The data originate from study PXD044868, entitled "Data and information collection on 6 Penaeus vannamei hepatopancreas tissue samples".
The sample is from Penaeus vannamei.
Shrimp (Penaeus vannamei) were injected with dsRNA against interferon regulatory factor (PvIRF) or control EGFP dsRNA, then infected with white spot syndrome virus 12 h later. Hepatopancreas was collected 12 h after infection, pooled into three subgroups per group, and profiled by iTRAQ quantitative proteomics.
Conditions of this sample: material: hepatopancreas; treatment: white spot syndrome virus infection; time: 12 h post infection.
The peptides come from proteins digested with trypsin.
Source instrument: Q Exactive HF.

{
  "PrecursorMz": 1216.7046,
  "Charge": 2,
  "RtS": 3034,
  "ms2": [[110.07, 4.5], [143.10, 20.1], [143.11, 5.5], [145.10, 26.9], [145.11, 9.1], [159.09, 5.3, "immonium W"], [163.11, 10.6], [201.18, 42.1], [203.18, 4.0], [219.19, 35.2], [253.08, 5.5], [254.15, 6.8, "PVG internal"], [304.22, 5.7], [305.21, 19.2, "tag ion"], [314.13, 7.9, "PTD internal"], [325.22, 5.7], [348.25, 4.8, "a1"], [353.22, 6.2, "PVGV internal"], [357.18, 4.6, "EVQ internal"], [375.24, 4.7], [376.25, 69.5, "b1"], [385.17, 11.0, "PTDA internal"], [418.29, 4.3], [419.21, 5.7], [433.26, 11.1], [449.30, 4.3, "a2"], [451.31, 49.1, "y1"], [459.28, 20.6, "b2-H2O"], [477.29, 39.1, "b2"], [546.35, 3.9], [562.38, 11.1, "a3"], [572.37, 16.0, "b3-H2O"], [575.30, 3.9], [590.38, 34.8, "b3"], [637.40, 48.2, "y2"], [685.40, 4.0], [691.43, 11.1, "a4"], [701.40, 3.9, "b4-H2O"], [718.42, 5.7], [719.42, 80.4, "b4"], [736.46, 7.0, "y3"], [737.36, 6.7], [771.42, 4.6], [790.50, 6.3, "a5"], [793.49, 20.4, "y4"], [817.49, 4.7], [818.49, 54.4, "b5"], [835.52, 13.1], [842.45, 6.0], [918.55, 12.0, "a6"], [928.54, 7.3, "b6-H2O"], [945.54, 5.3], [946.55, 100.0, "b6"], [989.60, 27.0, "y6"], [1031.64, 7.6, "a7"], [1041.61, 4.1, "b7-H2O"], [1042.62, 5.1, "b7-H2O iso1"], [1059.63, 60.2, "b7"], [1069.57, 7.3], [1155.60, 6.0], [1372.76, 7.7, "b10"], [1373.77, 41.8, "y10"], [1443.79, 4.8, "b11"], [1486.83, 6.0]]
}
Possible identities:
#1 [iTRAQ8plex]-ATIEVQIPTDAPVGVWK[iTRAQ8plex] [very strong]
Explained intensity: 75%
Bond coverage: 13 of 16
Neutral mass: 2431.395 Da
Order taken from the database: P8-D10, P12-V13